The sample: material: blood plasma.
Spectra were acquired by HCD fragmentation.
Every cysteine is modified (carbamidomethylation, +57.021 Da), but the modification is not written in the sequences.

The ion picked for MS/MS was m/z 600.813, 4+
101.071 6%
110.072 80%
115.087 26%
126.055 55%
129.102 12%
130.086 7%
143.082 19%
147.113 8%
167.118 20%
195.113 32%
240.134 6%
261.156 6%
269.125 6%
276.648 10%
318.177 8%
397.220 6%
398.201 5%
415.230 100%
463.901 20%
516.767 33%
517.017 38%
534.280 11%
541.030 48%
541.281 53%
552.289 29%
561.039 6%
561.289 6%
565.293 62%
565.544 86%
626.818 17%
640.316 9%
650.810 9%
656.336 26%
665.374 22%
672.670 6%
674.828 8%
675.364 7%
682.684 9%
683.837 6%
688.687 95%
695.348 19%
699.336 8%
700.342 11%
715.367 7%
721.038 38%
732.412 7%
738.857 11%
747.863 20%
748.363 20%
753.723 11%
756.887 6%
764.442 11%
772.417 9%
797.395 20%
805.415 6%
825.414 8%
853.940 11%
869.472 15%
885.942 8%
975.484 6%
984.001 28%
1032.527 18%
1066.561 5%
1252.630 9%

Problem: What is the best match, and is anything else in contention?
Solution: AAPPPPVLMHHGESSQVLHPGNK, very strong, 99%

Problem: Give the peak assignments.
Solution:
immonium Q	101.071
immonium H	110.072
a2	115.087
y1-H2O	129.102
y1-NH3	130.086
b2	143.082
y1	147.113
internal-PP-CO	167.118
internal-PP	195.113
b3	240.134
y2	261.156
internal-PGN	269.125
y5++	276.648
y3	318.177
y4-H2O	397.220
y4-NH3	398.201
y4	415.230
y13+++	463.901
y20++++	541.030
y20++++ 13C	541.281
y5	552.289
y21++++	565.293
y21++++ 13C	565.544
y12++	626.818
y18+++	656.336
y6	665.374
internal-PPVLMH	675.364
y19+++	688.687
y13++	695.348
internal-PVLMHH	715.367
y20+++	721.038
y7	764.442
y16++	885.942
y18-NH3++	975.484
y18++	984.001
y19++	1032.527
y10	1066.561
y12	1252.630